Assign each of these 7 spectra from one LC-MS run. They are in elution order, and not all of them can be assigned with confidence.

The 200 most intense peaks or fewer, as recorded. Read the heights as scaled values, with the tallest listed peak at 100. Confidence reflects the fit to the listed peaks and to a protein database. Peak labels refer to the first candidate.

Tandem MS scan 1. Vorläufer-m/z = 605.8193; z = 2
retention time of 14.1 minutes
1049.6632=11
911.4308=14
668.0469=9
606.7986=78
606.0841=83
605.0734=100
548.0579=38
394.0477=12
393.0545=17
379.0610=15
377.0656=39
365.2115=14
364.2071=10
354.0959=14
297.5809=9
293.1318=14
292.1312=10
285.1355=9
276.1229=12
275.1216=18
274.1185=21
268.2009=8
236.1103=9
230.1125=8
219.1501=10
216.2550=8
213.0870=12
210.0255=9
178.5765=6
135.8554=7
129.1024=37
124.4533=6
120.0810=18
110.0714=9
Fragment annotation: -
Peptide candidates: unidentified

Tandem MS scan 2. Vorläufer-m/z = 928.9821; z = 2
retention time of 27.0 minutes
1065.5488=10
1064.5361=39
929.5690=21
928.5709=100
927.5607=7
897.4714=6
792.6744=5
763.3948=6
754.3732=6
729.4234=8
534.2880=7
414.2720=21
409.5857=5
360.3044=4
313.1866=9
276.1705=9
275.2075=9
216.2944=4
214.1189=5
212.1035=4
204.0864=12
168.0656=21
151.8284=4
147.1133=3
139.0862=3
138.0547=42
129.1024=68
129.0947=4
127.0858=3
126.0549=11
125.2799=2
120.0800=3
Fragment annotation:
120.0800 imm F
129.1024 y_1-H2O
147.1133 y_1
275.2075 y_2
276.1705 b_2
534.2880 y_5
754.3732 y_7
1064.5361 y_10
1065.5488 y_10 isotope
Peptide candidates:
1. FKGVTLM[Oxidation]PNVGYGSDKK	0.90
Calculated monoisotopic mass: 1855.9502 Da; Mass error: -0.3 ppm; Order taken from the database: F1-K2, G3-M7, P8-V10, G11-Y12, G13-D15

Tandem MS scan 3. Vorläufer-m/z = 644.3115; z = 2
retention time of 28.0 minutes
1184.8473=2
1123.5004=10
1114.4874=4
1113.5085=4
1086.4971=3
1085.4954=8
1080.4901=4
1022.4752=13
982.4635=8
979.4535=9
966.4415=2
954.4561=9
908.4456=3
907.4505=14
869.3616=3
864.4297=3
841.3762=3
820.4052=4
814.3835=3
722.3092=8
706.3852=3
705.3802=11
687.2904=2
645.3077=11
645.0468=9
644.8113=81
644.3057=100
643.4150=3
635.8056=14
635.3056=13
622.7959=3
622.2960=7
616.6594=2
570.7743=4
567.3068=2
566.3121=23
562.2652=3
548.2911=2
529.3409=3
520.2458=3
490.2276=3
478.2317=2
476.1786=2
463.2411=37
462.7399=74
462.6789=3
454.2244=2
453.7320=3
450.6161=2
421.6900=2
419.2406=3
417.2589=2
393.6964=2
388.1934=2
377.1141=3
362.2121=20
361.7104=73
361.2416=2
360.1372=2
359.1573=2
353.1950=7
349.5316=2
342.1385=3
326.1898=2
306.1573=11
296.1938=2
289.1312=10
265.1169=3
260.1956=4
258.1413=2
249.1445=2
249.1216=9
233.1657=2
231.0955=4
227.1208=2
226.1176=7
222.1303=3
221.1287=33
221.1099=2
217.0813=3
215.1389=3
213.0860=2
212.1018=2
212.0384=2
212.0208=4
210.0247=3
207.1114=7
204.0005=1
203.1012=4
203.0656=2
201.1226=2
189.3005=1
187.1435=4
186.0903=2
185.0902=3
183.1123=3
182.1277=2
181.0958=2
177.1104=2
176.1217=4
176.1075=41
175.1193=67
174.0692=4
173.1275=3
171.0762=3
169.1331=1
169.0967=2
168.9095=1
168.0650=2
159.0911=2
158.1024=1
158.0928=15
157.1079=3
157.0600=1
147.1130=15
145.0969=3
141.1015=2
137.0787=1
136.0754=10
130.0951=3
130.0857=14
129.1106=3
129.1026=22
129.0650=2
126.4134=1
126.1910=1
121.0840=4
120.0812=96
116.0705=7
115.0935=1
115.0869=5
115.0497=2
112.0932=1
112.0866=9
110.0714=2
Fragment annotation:
112.0866 imm R-NH3
120.0812 imm F
121.0840 imm F isotope
157.1079 y_1-H2O
158.0928 y_1-NH3
175.1193 y_1
176.1217 y_1 isotope
203.0656 internal DS
217.0813 internal TD
221.1287 a_2
222.1303 a_2 isotope
249.1216 b_2
289.1312 y_2-NH3
306.1573 y_2
353.1950 y_5-NH3^2+
361.7104 y_5^2+
362.2121 y_5^2+ isotope
417.2589 internal RFI
419.2406 y_3
453.7320 y_7-H2O^2+
454.2244 y_7-NH3^2+
462.7399 y_7^2+
463.2411 y_7^2+ isotope
520.2458 y_8^2+
562.2652 y_9-NH3^2+
566.3121 y_4
570.7743 y_9^2+
635.3056 precursor-H2O^2+
635.8056 precursor-NH3^2+
644.3057 precursor^2+
644.8113 precursor^2+ isotope
645.3077 precursor^2+ 2nd isotope
705.3802 y_5-NH3
706.3852 y_5-NH3 isotope
722.3092 b_6
820.4052 y_6-NH3
869.3616 b_7
907.4505 y_7-NH3
908.4456 y_7-NH3 isotope
982.4635 b_8
1022.4752 y_8-NH3
1113.5085 b_9
1123.5004 y_9-NH3
Peptide candidates:
1. FTDSDRFIMR	0.99
Calculated monoisotopic mass: 1286.6078 Da; Mass error: +0.5 ppm; Order taken from the database: S4-D5

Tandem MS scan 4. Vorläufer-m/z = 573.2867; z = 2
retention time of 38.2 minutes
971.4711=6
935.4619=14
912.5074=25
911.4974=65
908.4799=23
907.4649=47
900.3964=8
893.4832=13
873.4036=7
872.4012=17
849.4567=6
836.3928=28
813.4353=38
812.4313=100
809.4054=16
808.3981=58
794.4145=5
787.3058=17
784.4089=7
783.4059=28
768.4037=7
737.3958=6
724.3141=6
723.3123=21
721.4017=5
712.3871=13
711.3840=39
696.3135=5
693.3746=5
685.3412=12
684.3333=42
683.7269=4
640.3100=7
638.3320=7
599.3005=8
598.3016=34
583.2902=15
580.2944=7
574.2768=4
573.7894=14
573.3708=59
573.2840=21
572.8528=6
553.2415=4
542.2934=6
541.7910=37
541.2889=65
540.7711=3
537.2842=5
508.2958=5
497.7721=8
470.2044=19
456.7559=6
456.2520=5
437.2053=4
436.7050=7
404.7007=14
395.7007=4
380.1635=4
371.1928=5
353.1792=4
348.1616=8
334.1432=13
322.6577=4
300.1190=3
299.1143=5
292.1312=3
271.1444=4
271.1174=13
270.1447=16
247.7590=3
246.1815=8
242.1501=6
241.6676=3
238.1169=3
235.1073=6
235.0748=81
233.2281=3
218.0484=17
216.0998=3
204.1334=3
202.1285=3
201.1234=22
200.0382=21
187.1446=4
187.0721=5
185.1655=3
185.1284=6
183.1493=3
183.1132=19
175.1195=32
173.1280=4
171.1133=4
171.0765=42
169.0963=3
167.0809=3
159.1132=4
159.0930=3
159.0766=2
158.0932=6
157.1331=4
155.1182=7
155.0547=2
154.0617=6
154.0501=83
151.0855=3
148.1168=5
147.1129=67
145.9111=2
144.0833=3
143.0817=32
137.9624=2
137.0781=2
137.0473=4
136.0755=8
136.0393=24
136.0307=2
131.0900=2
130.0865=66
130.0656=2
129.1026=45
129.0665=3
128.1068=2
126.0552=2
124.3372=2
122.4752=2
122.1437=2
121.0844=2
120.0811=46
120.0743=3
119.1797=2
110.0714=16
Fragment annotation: -
Peptide candidates: unknown

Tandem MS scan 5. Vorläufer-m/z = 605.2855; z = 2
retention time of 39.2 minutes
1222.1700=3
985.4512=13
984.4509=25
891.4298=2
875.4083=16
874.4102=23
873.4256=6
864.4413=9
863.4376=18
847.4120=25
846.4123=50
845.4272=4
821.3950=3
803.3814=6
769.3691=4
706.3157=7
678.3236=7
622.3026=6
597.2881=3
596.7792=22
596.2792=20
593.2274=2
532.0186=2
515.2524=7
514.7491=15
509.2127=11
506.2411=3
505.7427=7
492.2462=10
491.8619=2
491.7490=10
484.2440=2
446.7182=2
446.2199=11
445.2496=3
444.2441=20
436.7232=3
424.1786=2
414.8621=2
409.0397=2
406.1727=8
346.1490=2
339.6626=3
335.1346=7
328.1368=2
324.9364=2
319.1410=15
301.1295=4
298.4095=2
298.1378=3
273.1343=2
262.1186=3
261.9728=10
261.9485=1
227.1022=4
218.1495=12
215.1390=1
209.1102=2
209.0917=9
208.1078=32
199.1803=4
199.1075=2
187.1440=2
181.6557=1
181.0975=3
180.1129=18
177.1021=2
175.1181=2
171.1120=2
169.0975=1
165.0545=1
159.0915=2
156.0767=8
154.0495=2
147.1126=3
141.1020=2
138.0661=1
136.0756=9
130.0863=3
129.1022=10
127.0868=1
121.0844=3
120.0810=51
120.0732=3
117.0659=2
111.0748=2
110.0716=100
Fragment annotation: -
Peptide candidates: unidentified

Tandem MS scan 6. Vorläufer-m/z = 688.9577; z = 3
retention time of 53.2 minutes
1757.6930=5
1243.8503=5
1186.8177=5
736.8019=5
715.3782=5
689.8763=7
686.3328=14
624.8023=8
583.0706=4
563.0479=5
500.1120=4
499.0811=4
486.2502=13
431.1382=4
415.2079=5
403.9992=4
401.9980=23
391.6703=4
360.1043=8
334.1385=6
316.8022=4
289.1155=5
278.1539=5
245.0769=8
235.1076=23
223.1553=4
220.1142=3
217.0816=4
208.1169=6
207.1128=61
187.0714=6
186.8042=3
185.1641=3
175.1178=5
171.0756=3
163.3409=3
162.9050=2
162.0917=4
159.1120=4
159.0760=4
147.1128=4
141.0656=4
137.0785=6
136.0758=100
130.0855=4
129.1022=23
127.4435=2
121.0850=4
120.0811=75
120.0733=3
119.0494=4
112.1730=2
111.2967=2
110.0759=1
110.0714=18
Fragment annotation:
110.0714 imm H
120.0811 imm F
121.0850 imm F isotope
129.1022 y_1-H2O
130.0855 y_1-NH3
136.0758 imm Y
137.0785 imm Y isotope
147.1128 y_1
159.0760 internal AD-CO
187.0714 internal AD
207.1128 a_2
208.1169 a_2 isotope
217.0816 internal DE-CO
235.1076 b_2
245.0769 internal DE
278.1539 y_2
334.1385 internal DAF
360.1043 internal DED
415.2079 y_3
431.1382 internal ADED
486.2502 y_4
686.3328 y_6
Peptide candidates:
1. YAADEDAFFADYAEAHMK	0.85
2. none of these	0.15
Calculated monoisotopic mass: 2063.8571 Da; Mass error: -2.8 ppm; Order taken from the database: Y1-A2, A3-Y12, A13-E14

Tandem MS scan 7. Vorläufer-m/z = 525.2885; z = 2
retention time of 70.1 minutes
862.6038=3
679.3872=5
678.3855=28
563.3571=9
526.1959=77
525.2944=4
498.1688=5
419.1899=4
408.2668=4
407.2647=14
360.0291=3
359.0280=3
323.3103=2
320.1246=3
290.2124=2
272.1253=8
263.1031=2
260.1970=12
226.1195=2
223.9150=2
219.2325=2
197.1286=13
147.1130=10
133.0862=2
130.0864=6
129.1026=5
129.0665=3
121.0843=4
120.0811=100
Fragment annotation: -
Peptide candidates: no confident match

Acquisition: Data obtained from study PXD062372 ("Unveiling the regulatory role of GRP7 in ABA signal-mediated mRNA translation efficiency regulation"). In terms of species, the sample is from Arabidopsis thaliana. The sample: material: seedlings, 3 days old; strain: Col-0; genotype: pACTIN2::FLAG-eL18y transgenic; extract: anti-FLAG immunoprecipitate; method: in-gel digest, nanoLC-MS/MS Q Exactive. The sample was digested using trypsin. MS2 fragmentation method: HCD.